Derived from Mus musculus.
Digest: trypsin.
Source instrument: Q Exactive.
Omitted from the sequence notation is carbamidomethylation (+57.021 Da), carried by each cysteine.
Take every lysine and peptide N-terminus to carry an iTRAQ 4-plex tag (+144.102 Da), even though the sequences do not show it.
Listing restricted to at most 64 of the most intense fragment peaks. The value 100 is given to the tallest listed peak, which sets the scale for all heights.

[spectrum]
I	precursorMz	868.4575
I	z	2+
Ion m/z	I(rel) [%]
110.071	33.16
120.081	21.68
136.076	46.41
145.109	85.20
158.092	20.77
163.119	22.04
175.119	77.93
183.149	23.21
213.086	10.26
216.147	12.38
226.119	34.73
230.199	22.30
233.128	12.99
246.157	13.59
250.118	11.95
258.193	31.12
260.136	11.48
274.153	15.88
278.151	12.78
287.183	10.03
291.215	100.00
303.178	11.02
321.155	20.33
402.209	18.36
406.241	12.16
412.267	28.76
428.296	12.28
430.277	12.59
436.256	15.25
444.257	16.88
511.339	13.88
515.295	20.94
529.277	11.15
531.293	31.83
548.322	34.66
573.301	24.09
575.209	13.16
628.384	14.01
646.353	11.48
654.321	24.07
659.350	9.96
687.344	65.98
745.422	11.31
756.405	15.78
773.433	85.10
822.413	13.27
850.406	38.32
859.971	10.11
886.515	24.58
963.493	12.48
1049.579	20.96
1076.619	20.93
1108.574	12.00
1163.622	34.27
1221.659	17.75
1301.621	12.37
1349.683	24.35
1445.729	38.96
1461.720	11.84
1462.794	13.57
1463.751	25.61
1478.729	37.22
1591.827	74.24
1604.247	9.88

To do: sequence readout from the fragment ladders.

Taking the precursor at m/z 868.4575 with its charge of 2+, we get a neutral mass of 1734.900 Da.

From a start of water plus a proton (19.018), the y ions read from the C-terminal end:
y1 175.119: +156.101 = R
y 548.322: +373.203 = an unresolved gap
y 773.433: +225.111 = a gap that fits P + Q (order open)
y 886.515: +113.082 = L/I
y 1049.579: +163.064 = Y
y 1163.622: +114.043 = N
y 1349.683: +186.061 = a gap that fits W, or A + D, or E + G (order open)
y 1478.729: +129.046 = E
From: last y ion; to: whole peptide (MH+); difference: 257.18 = L/I with the terminal +144.10

The b ions, taken from the N-terminus, build up from a proton (1.007):
b1 258.193: +257.186 = L/I with the terminal +144.10
b 444.257: +186.064 = a gap that fits W, or A + D, or E + G (order open)
b 573.301: +129.044 = E
b 687.344: +114.043 = N
b 850.406: +163.062 = Y
b 963.493: +113.087 = L/I

Given the precursor mass, the b ion at 444.257 and the y ion at 1349.683 break bonds that are 57.03 apart: G

These singly charged ions give only part of the sequence: LEGENYL(225.111 Da)(373.203 Da)R. Any L could be I.

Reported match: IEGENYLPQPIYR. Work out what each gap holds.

Gap 225.111 -> PQ (225.111)
Gap 373.203 -> PIY (373.200)
Peptide mass: 1734.906 Da (calculated).

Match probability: 0.99
Matched peaks:
* 145.11 = intact tag
* 773.43 = y6+
* 175.12 = y1+
* 687.34 = b5+
* 136.08 = immonium Y
* 850.41 = b6+
* 1478.73 = y12+
* 226.12 = internal PQ
* 548.32 = y4+
* 1163.62 = y9+
* 531.29 = y4-NH3+
* 258.19 = b1+
* 886.52 = y7+
* 1349.68 = y11+
* 573.30 = b4+
* 230.20 = a1+
* 1049.58 = y8+
* 158.09 = y1-NH3+
* 321.16 = y2-NH3+
* 444.26 = b3+
* 756.41 = y6-NH3+
* 436.26 = internal LPQP
* 822.41 = a6+
* 963.49 = b7+
* 659.35 = y5-NH3+